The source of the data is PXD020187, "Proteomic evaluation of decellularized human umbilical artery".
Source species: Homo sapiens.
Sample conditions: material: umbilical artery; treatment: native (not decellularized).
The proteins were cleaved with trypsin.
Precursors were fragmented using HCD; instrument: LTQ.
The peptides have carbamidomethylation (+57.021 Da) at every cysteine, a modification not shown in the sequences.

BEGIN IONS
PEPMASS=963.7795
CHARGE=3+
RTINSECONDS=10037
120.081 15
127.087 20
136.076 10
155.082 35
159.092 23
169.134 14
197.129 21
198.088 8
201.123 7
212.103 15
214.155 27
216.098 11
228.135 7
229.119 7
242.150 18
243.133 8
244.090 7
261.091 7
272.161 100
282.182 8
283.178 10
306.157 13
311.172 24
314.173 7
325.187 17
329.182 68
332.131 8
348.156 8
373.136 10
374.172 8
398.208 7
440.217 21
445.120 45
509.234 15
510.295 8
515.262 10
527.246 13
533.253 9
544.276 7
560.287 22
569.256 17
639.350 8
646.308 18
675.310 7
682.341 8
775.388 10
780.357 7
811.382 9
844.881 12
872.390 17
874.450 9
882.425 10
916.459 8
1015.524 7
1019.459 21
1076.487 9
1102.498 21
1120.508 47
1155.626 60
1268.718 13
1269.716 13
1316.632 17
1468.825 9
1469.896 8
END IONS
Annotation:
ion	m/z
y3	272.161
y4	329.182
y5	515.262
b3	306.157
b8	872.390
b9	1019.459
b10	1120.508
b12	1316.632
b14^2	780.357
b15^2	844.881
y4-H2O	311.172
b10-H2O	1102.498
internal GPG	212.103
internal LEA	314.173
internal PVQ	325.187
internal QDE	373.136
internal PEF	374.172
internal PVQD	440.217
internal PVQDE	569.256
internal PVQDEL	682.341
imm. F	120.081
imm. W	159.092
Interpretation: APHPDQPEFTPVQDELEAMELWGPGV (prob. 0.90)
Molecular formula: C130H189N31O42S; Precursor mass error: -5.5 ppm; Matched intensity: 47%; Cleavages seen: 10 of 25; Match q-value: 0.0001; Observed mass: 2888.317 Da; Order not fixed by the main ion series: A1-H3, P4-E8, P11-V12, Q13-D14, L16-L21, P24-V26
Looks chimeric with: QLSQSLLPAIVELAEDAK, 2+, precursor 963.03. Ions: b2 242.150, b5 544.276, y7 775.388, y8 874.450, y11 1155.626, y12 1268.718, y14 1468.825